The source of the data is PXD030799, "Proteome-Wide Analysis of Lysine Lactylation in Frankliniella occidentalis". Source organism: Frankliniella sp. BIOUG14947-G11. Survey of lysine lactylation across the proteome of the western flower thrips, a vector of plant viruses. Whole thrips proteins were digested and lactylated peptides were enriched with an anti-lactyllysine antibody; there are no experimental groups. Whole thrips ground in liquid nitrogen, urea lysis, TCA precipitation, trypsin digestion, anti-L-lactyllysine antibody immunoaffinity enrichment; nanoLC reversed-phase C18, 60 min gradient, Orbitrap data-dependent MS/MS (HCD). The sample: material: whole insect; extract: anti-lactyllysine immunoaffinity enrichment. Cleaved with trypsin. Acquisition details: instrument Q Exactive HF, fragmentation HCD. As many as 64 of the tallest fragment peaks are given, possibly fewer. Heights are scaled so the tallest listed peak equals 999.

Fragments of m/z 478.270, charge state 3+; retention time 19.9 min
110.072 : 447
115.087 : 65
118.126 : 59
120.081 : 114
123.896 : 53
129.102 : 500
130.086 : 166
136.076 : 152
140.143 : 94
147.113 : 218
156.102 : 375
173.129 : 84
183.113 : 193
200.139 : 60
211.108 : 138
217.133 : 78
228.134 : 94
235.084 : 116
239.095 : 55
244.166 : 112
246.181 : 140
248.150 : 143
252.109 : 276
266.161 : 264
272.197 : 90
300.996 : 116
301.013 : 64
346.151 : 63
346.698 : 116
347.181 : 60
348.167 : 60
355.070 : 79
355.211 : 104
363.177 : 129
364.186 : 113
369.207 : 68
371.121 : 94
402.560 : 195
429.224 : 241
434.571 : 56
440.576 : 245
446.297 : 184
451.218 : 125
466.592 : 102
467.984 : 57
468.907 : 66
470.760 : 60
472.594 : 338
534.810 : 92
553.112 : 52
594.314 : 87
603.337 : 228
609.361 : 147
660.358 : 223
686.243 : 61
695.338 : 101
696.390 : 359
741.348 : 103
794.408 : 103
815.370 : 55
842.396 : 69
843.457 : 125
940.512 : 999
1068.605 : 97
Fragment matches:
147.113  y1
246.181  y2
446.297  y3
609.361  y4
696.390  y5
843.457  y6
940.512  y7
470.760  y7^2+
1068.605  y8
534.810  y8^2+
603.337  y9^2+
402.560  y9^3+
660.358  y10^2+
440.576  y10^3+
228.134  b2
369.207  b6^2+
594.314  b9^2+
129.102  y1-H2O
130.086  y1-NH3
211.108  b2-NH3
347.181  b3-H2O
348.167  b3-NH3
200.139  a2
472.594  p-NH3^3+
252.109  int. NH
266.161  int. HK
364.186  int. YK(+72.02)
451.218  int. SYK(+72.02)
695.338  int. PFSYK(+72.02)
794.408  int. PFSYK(+72.02)V
110.072  imm. H
120.081  imm. F
136.076  imm. Y
Candidate: LNHKPFSYK(+72.02)VK
Estimated confidence: 90%
Explained intensity: 68%
Bonds covered: 10 of 10
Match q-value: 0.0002
Protein: Allergen Cr-PI-like (LOC113214392, A0A6J1TCU3)
Protein positions: 490-500
Neutral mass: 1431.788 Da
Order not shown by the fragments: none